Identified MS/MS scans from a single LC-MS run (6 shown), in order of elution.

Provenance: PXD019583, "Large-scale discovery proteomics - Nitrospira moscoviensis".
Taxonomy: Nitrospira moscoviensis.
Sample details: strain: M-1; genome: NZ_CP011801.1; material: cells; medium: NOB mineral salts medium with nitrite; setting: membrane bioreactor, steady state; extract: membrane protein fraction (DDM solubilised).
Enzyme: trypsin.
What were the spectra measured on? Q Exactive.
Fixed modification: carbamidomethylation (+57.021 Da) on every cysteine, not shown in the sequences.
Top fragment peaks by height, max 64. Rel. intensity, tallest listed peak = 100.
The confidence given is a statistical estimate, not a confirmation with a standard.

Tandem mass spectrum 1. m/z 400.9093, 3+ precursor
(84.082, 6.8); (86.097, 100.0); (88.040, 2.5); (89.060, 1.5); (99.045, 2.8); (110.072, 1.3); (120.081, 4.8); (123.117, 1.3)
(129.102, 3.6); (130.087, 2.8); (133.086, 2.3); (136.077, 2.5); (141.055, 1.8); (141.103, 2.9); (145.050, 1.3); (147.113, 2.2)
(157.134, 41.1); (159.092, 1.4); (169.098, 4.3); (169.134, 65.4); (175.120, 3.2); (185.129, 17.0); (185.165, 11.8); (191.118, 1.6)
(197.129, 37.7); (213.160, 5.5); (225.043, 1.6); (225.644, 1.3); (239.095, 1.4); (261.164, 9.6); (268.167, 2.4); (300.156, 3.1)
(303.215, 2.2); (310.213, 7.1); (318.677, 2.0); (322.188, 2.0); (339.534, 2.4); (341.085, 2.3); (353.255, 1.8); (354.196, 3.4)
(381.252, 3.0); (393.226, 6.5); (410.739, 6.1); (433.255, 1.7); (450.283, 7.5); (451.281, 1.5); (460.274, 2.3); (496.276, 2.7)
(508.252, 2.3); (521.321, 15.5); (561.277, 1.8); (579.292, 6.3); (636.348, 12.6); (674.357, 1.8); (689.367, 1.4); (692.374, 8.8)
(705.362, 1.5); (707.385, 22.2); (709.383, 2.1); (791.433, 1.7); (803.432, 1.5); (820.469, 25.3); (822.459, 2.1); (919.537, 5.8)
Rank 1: LAPVLADAFRK (99%)
Cleavages seen: 9 of 10
Source protein: Lipoprotein (NITMOv2_1527, A0A0K2GBJ4)
Observed mass: 1199.706 Da
Assignments:
(84.082, 6.8) imm. K-NH3; (86.097, 100.0) imm. L/I; (88.040, 2.5) imm. D; (89.060, 1.5) ?; (99.045, 2.8) ?; (110.072, 1.3) ?; (120.081, 4.8) imm. F; (123.117, 1.3) ?
(129.102, 3.6) y1-H2O; (130.087, 2.8) y1-NH3; (133.086, 2.3) ?; (136.077, 2.5) ?; (141.055, 1.8) ?; (141.103, 2.9) int. AP-CO; (145.050, 1.3) ?; (147.113, 2.2) y1
(157.134, 41.1) a2; (159.092, 1.4) ?; (169.098, 4.3) int. AP; (169.134, 65.4) int. PV-CO; (175.120, 3.2) ?; (185.129, 17.0) b2; (185.165, 11.8) int. VL-CO; (191.118, 1.6) ?
(197.129, 37.7) int. PV; (213.160, 5.5) int. VL; (225.043, 1.6) ?; (225.644, 1.3) y3++; (239.095, 1.4) ?; (261.164, 9.6) y4++; (268.167, 2.4) int. APV; (300.156, 3.1) int. LAD
(303.215, 2.2) y2; (310.213, 7.1) int. PVL; (318.677, 2.0) y5++; (322.188, 2.0) ?; (339.534, 2.4) y9+++; (341.085, 2.3) ?; (353.255, 1.8) a4; (354.196, 3.4) y6++
(381.252, 3.0) b4; (393.226, 6.5) ?; (410.739, 6.1) y7++; (433.255, 1.7) y3-NH3; (450.283, 7.5) y3; (451.281, 1.5) ?; (460.274, 2.3) y8++; (496.276, 2.7) int. PVLAD
(508.252, 2.3) ?; (521.321, 15.5) y4; (561.277, 1.8) ?; (579.292, 6.3) ?; (636.348, 12.6) y5; (674.357, 1.8) ?; (689.367, 1.4) ?; (692.374, 8.8) ?
(705.362, 1.5) ?; (707.385, 22.2) y6; (709.383, 2.1) ?; (791.433, 1.7) ?; (803.432, 1.5) ?; (820.469, 25.3) y7; (822.459, 2.1) ?; (919.537, 5.8) y8

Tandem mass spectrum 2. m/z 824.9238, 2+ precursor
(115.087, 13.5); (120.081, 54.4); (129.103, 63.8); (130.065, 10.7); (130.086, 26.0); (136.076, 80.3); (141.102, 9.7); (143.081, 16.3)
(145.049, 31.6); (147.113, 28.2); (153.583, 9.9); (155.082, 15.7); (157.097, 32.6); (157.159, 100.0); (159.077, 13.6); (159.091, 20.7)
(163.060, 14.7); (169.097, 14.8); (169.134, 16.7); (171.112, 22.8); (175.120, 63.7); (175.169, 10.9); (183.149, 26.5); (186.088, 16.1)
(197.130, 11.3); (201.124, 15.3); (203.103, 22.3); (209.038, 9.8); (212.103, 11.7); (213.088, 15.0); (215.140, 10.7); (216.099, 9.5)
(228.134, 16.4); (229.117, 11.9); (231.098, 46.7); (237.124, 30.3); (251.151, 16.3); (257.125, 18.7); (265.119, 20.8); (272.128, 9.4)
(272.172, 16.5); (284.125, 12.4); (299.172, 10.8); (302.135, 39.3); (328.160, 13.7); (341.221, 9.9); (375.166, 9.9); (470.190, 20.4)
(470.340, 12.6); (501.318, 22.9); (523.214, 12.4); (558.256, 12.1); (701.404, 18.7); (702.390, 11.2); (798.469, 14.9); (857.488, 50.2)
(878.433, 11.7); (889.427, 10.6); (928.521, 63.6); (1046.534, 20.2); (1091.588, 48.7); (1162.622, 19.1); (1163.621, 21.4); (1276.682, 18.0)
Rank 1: TEAANAYAGVAEAALAR (99%)
Cleavages seen: 10 of 16
Source protein: Putative Small-conductance mechanosensitive channel MscS (NITMOv2_2519, A0A0K2GEC1)
Observed mass: 1647.833 Da
Assignments:
(115.087, 13.5) ?; (120.081, 54.4) ?; (129.103, 63.8) ?; (130.065, 10.7) ?; (130.086, 26.0) ?; (136.076, 80.3) imm. Y; (141.102, 9.7) ?; (143.081, 16.3) ?
(145.049, 31.6) ?; (147.113, 28.2) ?; (153.583, 9.9) ?; (155.082, 15.7) ?; (157.097, 32.6) ?; (157.159, 100.0) ?; (159.077, 13.6) ?; (159.091, 20.7) ?
(163.060, 14.7) ?; (169.097, 14.8) ?; (169.134, 16.7) ?; (171.112, 22.8) ?; (175.120, 63.7) y1; (175.169, 10.9) ?; (183.149, 26.5) ?; (186.088, 16.1) ?
(197.130, 11.3) ?; (201.124, 15.3) ?; (203.103, 22.3) a2; (209.038, 9.8) ?; (212.103, 11.7) ?; (213.088, 15.0) b2-H2O; (215.140, 10.7) ?; (216.099, 9.5) ?
(228.134, 16.4) int. AGV; (229.117, 11.9) ?; (231.098, 46.7) b2; (237.124, 30.3) ?; (251.151, 16.3) ?; (257.125, 18.7) int. AAN; (265.119, 20.8) ?; (272.128, 9.4) int. EAA
(272.172, 16.5) ?; (284.125, 12.4) b3-H2O; (299.172, 10.8) int. AGVA; (302.135, 39.3) b3; (328.160, 13.7) int. AANA; (341.221, 9.9) ?; (375.166, 9.9) ?; (470.190, 20.4) b5-NH3
(470.340, 12.6) ?; (501.318, 22.9) y5; (523.214, 12.4) ?; (558.256, 12.1) b6; (701.404, 18.7) y7; (702.390, 11.2) ?; (798.469, 14.9) ?; (857.488, 50.2) y9
(878.433, 11.7) ?; (889.427, 10.6) ?; (928.521, 63.6) y10; (1046.534, 20.2) ?; (1091.588, 48.7) y11; (1162.622, 19.1) y12; (1163.621, 21.4) y12 isotope; (1276.682, 18.0) y13

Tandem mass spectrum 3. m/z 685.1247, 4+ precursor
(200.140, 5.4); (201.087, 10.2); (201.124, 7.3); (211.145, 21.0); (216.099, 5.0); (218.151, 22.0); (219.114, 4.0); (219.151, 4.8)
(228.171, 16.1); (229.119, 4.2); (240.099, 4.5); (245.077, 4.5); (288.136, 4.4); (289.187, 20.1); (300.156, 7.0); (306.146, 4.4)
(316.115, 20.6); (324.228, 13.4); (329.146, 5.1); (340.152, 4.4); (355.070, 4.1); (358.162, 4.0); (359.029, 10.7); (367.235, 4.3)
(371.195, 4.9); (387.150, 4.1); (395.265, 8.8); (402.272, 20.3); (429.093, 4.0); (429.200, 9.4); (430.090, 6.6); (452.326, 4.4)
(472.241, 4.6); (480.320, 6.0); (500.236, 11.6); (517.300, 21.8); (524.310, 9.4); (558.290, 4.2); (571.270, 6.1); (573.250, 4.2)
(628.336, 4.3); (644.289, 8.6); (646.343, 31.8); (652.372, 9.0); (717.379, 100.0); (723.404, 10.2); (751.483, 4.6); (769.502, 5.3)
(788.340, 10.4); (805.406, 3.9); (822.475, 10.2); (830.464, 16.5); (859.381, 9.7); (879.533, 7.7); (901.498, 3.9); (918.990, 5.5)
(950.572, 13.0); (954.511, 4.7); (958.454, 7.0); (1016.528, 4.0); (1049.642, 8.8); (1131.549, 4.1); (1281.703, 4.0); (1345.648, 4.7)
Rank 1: VKPLLAEQAVSQKDVDDAIAEDLAAK (99%)
Cleavages seen: 15 of 25
Source protein: RND efflux system, membrane fusion protein (NITMOv2_0024, A0A0K2G6A9)
Observed mass: 2736.470 Da
Assignments:
(200.140, 5.4) y2-H2O; (201.087, 10.2) int. AE; (201.124, 7.3) y2-NH3; (211.145, 21.0) b2-NH3; (216.099, 5.0) int. SQ; (218.151, 22.0) y2; (219.114, 4.0) ?; (219.151, 4.8) y2 isotope
(228.171, 16.1) b2; (229.119, 4.2) int. DL; (240.099, 4.5) ?; (245.077, 4.5) int. ED; (288.136, 4.4) ?; (289.187, 20.1) y3; (300.156, 7.0) int. DAI; (306.146, 4.4) ?
(316.115, 20.6) int. AED; (324.228, 13.4) int. PLL; (329.146, 5.1) int. AEQ; (340.152, 4.4) int. EDL-H2O; (355.070, 4.1) ?; (358.162, 4.0) int. EDL; (359.029, 10.7) ?; (367.235, 4.3) b7-H2O++
(371.195, 4.9) int. DAIA; (387.150, 4.1) ?; (395.265, 8.8) int. PLLA; (402.272, 20.3) y4; (429.093, 4.0) ?; (429.200, 9.4) int. IAED; (430.090, 6.6) ?; (452.326, 4.4) int. KPLL
(472.241, 4.6) ?; (480.320, 6.0) ?; (500.236, 11.6) ?; (517.300, 21.8) y5; (524.310, 9.4) int. PLLAE; (558.290, 4.2) ?; (571.270, 6.1) ?; (573.250, 4.2) ?
(628.336, 4.3) y6-H2O; (644.289, 8.6) ?; (646.343, 31.8) y6; (652.372, 9.0) int. PLLAEQ; (717.379, 100.0) y7; (723.404, 10.2) ?; (751.483, 4.6) ?; (769.502, 5.3) ?
(788.340, 10.4) ?; (805.406, 3.9) ?; (822.475, 10.2) ?; (830.464, 16.5) y8; (859.381, 9.7) ?; (879.533, 7.7) b8; (901.498, 3.9) y9; (918.990, 5.5) b17++
(950.572, 13.0) b9; (954.511, 4.7) b18++; (958.454, 7.0) ?; (1016.528, 4.0) y10; (1049.642, 8.8) b10; (1131.549, 4.1) y11; (1281.703, 4.0) ?; (1345.648, 4.7) y13

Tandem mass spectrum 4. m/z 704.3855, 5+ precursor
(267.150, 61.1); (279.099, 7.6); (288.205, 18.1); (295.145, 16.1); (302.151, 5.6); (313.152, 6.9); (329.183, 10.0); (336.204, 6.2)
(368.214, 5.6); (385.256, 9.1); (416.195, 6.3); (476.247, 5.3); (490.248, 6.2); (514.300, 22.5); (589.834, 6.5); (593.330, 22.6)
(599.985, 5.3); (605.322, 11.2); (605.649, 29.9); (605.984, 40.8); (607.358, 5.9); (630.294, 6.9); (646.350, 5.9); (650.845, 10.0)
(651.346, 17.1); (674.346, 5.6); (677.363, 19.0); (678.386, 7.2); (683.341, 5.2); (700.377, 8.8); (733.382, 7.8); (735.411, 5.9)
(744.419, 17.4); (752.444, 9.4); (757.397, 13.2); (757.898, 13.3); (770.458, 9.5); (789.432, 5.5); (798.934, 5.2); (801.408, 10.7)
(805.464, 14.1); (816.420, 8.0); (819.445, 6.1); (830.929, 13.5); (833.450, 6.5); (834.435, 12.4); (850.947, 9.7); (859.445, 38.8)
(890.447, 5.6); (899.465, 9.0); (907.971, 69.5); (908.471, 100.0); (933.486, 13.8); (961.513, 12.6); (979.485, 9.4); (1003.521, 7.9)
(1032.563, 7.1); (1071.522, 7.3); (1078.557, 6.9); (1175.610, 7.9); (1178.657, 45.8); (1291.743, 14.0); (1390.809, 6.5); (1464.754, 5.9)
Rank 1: TINPTPGGPDREPLM(ox)VTVVHVLPYLKYPELR (90%)
Cleavages seen: 8 of 30
Source protein: Putative Universal stress protein UspA (NITMOv2_3819, A0A0K2GH77)
Observed mass: 3516.891 Da
Assignments:
(267.150, 61.1) ?; (279.099, 7.6) ?; (288.205, 18.1) y2; (295.145, 16.1) ?; (302.151, 5.6) ?; (313.152, 6.9) ?; (329.183, 10.0) b3; (336.204, 6.2) ?
(368.214, 5.6) ?; (385.256, 9.1) ?; (416.195, 6.3) ?; (476.247, 5.3) ?; (490.248, 6.2) ?; (514.300, 22.5) y4; (589.834, 6.5) y9++; (593.330, 22.6) ?
(599.985, 5.3) ?; (605.322, 11.2) ?; (605.649, 29.9) ?; (605.984, 40.8) ?; (607.358, 5.9) ?; (630.294, 6.9) ?; (646.350, 5.9) ?; (650.845, 10.0) ?
(651.346, 17.1) ?; (674.346, 5.6) ?; (677.363, 19.0) y5; (678.386, 7.2) ?; (683.341, 5.2) ?; (700.377, 8.8) ?; (733.382, 7.8) ?; (735.411, 5.9) ?
(744.419, 17.4) ?; (752.444, 9.4) ?; (757.397, 13.2) ?; (757.898, 13.3) ?; (770.458, 9.5) ?; (789.432, 5.5) ?; (798.934, 5.2) ?; (801.408, 10.7) ?
(805.464, 14.1) y6; (816.420, 8.0) ?; (819.445, 6.1) ?; (830.929, 13.5) ?; (833.450, 6.5) ?; (834.435, 12.4) ?; (850.947, 9.7) ?; (859.445, 38.8) ?
(890.447, 5.6) ?; (899.465, 9.0) ?; (907.971, 69.5) ?; (908.471, 100.0) ?; (933.486, 13.8) ?; (961.513, 12.6) ?; (979.485, 9.4) ?; (1003.521, 7.9) ?
(1032.563, 7.1) ?; (1071.522, 7.3) ?; (1078.557, 6.9) ?; (1175.610, 7.9) ?; (1178.657, 45.8) y9; (1291.743, 14.0) y10; (1390.809, 6.5) y11; (1464.754, 5.9) ?

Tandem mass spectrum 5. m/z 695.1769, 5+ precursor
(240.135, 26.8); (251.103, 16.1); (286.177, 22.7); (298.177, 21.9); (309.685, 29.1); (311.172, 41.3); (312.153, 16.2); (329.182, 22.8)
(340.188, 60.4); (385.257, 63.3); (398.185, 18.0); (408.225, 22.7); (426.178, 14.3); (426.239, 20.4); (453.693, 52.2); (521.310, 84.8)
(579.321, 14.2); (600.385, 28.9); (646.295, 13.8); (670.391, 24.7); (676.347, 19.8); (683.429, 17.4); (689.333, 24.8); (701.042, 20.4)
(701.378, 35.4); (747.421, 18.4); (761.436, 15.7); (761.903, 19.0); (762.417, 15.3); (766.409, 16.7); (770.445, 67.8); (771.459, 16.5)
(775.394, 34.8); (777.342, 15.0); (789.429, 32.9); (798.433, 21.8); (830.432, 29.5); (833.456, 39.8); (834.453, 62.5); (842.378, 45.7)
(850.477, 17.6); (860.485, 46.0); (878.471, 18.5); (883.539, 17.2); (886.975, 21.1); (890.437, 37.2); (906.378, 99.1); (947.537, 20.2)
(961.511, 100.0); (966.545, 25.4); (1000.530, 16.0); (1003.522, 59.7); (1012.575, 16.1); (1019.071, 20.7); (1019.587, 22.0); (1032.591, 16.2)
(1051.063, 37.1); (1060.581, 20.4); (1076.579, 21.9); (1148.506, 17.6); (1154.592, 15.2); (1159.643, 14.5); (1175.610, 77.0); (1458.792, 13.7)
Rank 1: TALLRDYQVDPVTGAVLHADLFEISM(ox)SKPIR (99%)
Cleavages seen: 17 of 30
Source protein: Large ribosomal subunit protein bL25 (rplY, A0A0K2G7Z5)
Observed mass: 3470.848 Da
Assignments:
(240.135, 26.8) ?; (251.103, 16.1) ?; (286.177, 22.7) b3; (298.177, 21.9) int. PVT; (309.685, 29.1) ?; (311.172, 41.3) ?; (312.153, 16.2) ?; (329.182, 22.8) int. VTGA
(340.188, 60.4) ?; (385.257, 63.3) y3; (398.185, 18.0) ?; (408.225, 22.7) b7-H2O++; (426.178, 14.3) ?; (426.239, 20.4) int. PVTGA; (453.693, 52.2) ?; (521.310, 84.8) ?
(579.321, 14.2) ?; (600.385, 28.9) y5; (646.295, 13.8) ?; (670.391, 24.7) b6; (676.347, 19.8) ?; (683.429, 17.4) ?; (689.333, 24.8) ?; (701.042, 20.4) y19+++
(701.378, 35.4) y19+++ isotope; (747.421, 18.4) y6; (761.436, 15.7) ?; (761.903, 19.0) y13++; (762.417, 15.3) ?; (766.409, 16.7) ?; (770.445, 67.8) ?; (771.459, 16.5) ?
(775.394, 34.8) ?; (777.342, 15.0) ?; (789.429, 32.9) ?; (798.433, 21.8) y14-CH4SO++; (830.432, 29.5) y14++; (833.456, 39.8) b7; (834.453, 62.5) y7; (842.378, 45.7) ?
(850.477, 17.6) ?; (860.485, 46.0) ?; (878.471, 18.5) ?; (883.539, 17.2) y8-CH4SO; (886.975, 21.1) y15++; (890.437, 37.2) ?; (906.378, 99.1) ?; (947.537, 20.2) y8
(961.511, 100.0) b8; (966.545, 25.4) ?; (1000.530, 16.0) y18++; (1003.522, 59.7) ?; (1012.575, 16.1) y9-CH4SO; (1019.071, 20.7) ?; (1019.587, 22.0) ?; (1032.591, 16.2) a9
(1051.063, 37.1) y19++; (1060.581, 20.4) b9; (1076.579, 21.9) y9; (1148.506, 17.6) ?; (1154.592, 15.2) ?; (1159.643, 14.5) y10-CH4SO; (1175.610, 77.0) b10; (1458.792, 13.7) y13-CH4SO

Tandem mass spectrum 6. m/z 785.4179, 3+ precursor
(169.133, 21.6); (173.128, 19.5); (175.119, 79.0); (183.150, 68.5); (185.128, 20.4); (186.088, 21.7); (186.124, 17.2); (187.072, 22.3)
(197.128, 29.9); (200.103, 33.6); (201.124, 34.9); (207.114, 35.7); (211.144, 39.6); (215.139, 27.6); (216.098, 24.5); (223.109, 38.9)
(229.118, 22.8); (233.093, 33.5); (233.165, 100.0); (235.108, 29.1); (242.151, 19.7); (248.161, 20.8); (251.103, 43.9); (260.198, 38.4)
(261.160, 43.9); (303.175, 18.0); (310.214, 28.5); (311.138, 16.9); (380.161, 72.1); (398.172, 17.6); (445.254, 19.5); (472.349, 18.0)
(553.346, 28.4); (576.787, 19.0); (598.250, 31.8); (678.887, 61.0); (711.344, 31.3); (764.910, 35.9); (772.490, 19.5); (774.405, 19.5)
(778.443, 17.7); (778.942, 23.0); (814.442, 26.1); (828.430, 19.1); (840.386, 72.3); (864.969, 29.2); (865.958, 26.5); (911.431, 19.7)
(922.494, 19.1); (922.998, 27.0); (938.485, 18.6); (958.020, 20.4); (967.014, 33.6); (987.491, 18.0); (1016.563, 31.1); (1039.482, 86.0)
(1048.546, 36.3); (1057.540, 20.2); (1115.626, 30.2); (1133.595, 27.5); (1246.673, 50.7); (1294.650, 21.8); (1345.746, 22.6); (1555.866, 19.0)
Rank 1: YSFLGSGSPIVMVEDKGDLVIK (99%)
Cleavages seen: 11 of 21
Source protein: Anthranilate synthase component 1 (trpE, A0A0K2GCN8)
Observed mass: 2353.232 Da
Assignments:
(169.133, 21.6) ?; (173.128, 19.5) ?; (175.119, 79.0) ?; (183.150, 68.5) ?; (185.128, 20.4) ?; (186.088, 21.7) ?; (186.124, 17.2) ?; (187.072, 22.3) ?
(197.128, 29.9) ?; (200.103, 33.6) ?; (201.124, 34.9) ?; (207.114, 35.7) ?; (211.144, 39.6) ?; (215.139, 27.6) ?; (216.098, 24.5) ?; (223.109, 38.9) a2
(229.118, 22.8) ?; (233.093, 33.5) b2-H2O; (233.165, 100.0) ?; (235.108, 29.1) ?; (242.151, 19.7) ?; (248.161, 20.8) ?; (251.103, 43.9) b2; (260.198, 38.4) y2
(261.160, 43.9) ?; (303.175, 18.0) ?; (310.214, 28.5) int. PIV; (311.138, 16.9) ?; (380.161, 72.1) b3-H2O; (398.172, 17.6) b3; (445.254, 19.5) ?; (472.349, 18.0) y4
(553.346, 28.4) ?; (576.787, 19.0) ?; (598.250, 31.8) ?; (678.887, 61.0) ?; (711.344, 31.3) ?; (764.910, 35.9) ?; (772.490, 19.5) y7; (774.405, 19.5) ?
(778.443, 17.7) y14++; (778.942, 23.0) y14++ isotope; (814.442, 26.1) ?; (828.430, 19.1) ?; (840.386, 72.3) ?; (864.969, 29.2) ?; (865.958, 26.5) ?; (911.431, 19.7) ?
(922.494, 19.1) y18++; (922.998, 27.0) y18++ isotope; (938.485, 18.6) ?; (958.020, 20.4) ?; (967.014, 33.6) ?; (987.491, 18.0) ?; (1016.563, 31.1) y9; (1039.482, 86.0) ?
(1048.546, 36.3) ?; (1057.540, 20.2) ?; (1115.626, 30.2) y10; (1133.595, 27.5) ?; (1246.673, 50.7) y11; (1294.650, 21.8) ?; (1345.746, 22.6) y12; (1555.866, 19.0) y14